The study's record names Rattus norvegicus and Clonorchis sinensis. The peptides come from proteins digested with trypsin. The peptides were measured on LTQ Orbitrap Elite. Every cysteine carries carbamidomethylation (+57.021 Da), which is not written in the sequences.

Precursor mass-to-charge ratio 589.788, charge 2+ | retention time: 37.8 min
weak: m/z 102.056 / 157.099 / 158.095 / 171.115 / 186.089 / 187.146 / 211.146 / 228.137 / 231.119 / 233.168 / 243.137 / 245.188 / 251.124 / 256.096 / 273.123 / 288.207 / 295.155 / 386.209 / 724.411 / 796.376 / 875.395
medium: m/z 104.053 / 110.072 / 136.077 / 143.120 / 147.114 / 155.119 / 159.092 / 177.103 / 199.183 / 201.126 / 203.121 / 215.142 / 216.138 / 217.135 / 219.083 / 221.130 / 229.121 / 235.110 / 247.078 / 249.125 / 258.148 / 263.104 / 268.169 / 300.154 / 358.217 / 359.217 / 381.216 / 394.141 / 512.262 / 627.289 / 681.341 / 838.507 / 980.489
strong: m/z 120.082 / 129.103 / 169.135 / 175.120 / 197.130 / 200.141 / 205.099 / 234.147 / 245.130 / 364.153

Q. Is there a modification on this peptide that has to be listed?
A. No, there is none to report.

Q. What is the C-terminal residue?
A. K, lysine.

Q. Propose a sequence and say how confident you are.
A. FGVTFDMFSK
Est. probability: 99%

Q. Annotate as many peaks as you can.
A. 104.05 imm. M, 120.08 imm. F, 129.10 y1-H2O, 147.11 y1, 177.10 a2, 205.10 b2, 216.14 y2-H2O, 234.15 y2, 258.15 int. GVT, 364.15 int. TFD, 381.22 y3, 512.26 y4, 627.29 y5, 875.40 y7